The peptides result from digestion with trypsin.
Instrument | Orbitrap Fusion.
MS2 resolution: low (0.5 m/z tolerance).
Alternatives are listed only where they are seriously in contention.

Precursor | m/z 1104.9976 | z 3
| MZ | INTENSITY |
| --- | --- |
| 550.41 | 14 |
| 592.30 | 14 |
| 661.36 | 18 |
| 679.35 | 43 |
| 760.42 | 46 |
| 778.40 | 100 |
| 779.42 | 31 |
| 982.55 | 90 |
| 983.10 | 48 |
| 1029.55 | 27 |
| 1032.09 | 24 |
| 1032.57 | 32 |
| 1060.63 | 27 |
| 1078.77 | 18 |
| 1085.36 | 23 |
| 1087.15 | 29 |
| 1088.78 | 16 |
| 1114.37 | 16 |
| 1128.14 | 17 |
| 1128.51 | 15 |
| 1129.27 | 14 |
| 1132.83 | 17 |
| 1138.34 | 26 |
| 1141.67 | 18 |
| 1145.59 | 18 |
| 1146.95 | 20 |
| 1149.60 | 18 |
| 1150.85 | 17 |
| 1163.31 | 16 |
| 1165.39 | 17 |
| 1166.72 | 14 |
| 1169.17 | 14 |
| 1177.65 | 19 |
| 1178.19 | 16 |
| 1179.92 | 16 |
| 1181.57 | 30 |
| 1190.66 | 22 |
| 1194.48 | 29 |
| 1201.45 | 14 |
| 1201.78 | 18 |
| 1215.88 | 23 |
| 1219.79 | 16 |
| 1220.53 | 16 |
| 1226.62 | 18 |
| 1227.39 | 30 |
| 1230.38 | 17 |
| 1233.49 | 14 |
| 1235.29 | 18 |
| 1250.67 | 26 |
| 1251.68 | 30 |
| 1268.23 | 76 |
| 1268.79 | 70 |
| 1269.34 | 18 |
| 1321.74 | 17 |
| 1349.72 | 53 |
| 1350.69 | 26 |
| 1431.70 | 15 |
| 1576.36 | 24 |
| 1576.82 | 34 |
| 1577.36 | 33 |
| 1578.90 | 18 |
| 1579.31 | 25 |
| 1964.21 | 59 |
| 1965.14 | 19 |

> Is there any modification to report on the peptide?
Yes. Modification(s): a TMTpro tag on the N-terminus, a TMTpro tag on K13 and a TMTpro tag on K22.

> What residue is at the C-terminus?
K, that is, lysine.

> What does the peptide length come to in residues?
Number of residues: 22.

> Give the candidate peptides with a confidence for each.
  (+304.21)-SSLSVPYVIVPLK(+304.21)TGQQEVEVK(+304.21) (99%)

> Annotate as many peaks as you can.
y2+ 550.41; y8+ 1220.53; y12+ 1964.21; y12++ 982.55; y13++ 1032.57; y14++ 1088.78; y15++ 1138.34; y16++ 1219.79; b3+ 592.30; b9+ 1250.67; b10+ 1349.72; b21++ 1431.70; y7-H2O+ 1145.59; y3+ or b4+ 679.35; b5-H2O+ or y4-H2O+ 760.42; y4+ or b5+ 778.40; y17++ or b18++ 1268.23; y9+ or a10+ 1321.74; b10+ 13C 1350.69; y12+ 13C 1965.14

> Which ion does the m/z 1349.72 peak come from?
m/z 1349.72 is labelled b10+, which refers to the first 10 residues (SSLSVPYVIV), charge 1+.

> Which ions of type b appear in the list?
b3, b9, b10 and b21.